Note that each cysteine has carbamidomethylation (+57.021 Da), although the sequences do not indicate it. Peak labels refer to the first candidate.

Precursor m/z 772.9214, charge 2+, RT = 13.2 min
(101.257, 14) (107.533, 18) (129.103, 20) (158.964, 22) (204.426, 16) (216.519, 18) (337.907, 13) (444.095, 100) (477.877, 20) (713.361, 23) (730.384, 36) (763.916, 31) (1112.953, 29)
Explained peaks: 730.384: y6, 129.103: y1-H2O, 763.916: precursor-H2O(2+)
Plausible peptides:
* KPSSTVSKPEQTQK: tentative, 60%
* anything else: tentative, 40%
Precursor neutral mass: 1543.828 Da

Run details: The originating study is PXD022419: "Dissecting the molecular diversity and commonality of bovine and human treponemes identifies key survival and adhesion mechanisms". Recorded for this sample: material: cell pellet. The enzyme used for digestion was trypsin. MS instrument: Q Exactive.